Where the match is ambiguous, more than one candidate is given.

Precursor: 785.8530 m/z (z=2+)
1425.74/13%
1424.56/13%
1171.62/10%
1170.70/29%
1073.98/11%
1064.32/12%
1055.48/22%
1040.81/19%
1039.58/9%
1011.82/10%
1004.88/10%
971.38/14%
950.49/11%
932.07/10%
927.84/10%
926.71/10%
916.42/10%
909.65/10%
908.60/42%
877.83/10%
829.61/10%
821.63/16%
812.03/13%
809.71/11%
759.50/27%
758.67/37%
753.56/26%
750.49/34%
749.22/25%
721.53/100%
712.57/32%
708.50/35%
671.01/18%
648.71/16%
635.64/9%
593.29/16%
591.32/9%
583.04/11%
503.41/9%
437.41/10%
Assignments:
721.53  y13^2
908.60  y8
708.50  y6
750.49  b7
712.57  y13-H2O^2
1170.70  y10
1055.48  y9
671.01  y12^2
593.29  y5
821.63  y7
1424.56  b13
1425.74  b13 iso1
909.65  y8 iso1
1171.62  y10 iso1
Hits:
1) (+42.01)-STGLDM(+15.99)SLDDM(+15.99)IAK 99%
Molecular formula: C63H107N15O27S2
Precursor error: +0.8 ppm
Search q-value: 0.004
Order not shown by the fragments: G3-L4, D10-A13

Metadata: The origin of the sample is Arabidopsis thaliana. Proteolysis: trypsin. The data come from LTQ Orbitrap Velos. Fragment masses are of low resolution, good to about 0.5 m/z.